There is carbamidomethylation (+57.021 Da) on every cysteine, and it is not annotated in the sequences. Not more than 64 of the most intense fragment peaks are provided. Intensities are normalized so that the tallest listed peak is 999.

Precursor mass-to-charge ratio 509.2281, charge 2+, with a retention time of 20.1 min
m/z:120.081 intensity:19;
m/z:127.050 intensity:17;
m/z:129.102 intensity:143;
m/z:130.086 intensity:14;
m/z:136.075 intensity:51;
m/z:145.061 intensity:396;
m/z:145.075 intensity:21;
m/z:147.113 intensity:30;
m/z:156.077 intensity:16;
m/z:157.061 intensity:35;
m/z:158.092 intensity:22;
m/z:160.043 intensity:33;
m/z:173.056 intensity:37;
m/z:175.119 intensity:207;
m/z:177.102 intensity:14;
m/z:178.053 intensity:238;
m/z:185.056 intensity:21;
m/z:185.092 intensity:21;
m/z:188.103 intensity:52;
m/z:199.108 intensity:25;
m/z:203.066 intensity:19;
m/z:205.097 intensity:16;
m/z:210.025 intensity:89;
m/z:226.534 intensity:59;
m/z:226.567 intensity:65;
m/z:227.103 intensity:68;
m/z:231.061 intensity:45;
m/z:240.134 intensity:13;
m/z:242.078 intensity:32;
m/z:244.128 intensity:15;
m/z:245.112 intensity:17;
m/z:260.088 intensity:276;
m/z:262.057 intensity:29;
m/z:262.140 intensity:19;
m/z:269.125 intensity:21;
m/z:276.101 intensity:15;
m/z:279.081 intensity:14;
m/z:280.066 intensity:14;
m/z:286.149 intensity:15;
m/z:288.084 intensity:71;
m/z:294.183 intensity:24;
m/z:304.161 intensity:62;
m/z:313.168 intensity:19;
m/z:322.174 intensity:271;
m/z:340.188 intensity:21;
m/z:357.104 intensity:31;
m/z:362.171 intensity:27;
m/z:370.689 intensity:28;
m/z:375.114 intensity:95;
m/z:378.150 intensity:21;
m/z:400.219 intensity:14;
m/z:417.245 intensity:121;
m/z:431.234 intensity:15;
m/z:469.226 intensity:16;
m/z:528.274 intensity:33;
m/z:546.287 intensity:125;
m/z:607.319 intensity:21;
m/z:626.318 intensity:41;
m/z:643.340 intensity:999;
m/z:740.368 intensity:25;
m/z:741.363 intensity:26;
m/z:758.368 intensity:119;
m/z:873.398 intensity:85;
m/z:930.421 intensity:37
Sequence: SGDDPELER - confident, 99%
Theoretical neutral mass: 1016.4411 Da | Precursor mass error: +0.6 ppm | Backbone bonds with an ion: 8 of 8 | Protein match: M42 family peptidase (CBS1_04250, A0ABX5QRI4) | Protein positions: 226-234 | Taxon: Fervidobacterium changbaicum | Neutral mass: 1016.442 Da | Specificity: one end was not made by the enzyme | Order not shown by the fragments: none
Peak identities: {"y1": 175.119, "y2": 304.161, "y3": 417.245, "y4": 546.287, "y5": 643.340, "y5^2": 322.174, "y6": 758.368, "y7": 873.398, "y8": 930.421, "b2": 145.061, "b3": 260.088, "b4": 375.114, "y1-NH3": 158.092, "y2-H2O": 286.149, "y3-NH3": 400.219, "y4-H2O": 528.274, "y5-NH3": 626.318, "y5-H2O^2": 313.168, "b2-H2O": 127.050, "b3-H2O": 242.078, "b4-H2O": 357.104, "int(GD)": 173.056, "int(PE-CO)": 199.108, "int(DD-CO)": 203.066, "int(PE)": 227.103, "int(DD)": 231.061, "int(GDD)": 288.084, "int(PEL)": 340.188, "int(PELE)": 469.226}

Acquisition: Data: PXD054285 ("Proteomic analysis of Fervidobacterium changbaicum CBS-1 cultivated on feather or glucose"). The sample is from Fervidobacterium changbaicum. Bead-beating protein extraction, short SDS-PAGE migration, single band excision, cysteine alkylation, trypsin digestion; Exploris 480 data-dependent acquisition, label-free spectral counting. Sample details: strain: CBS-1; genome: CP026721. The enzyme used for digestion was trypsin. Spectrometer: Orbitrap Exploris 480.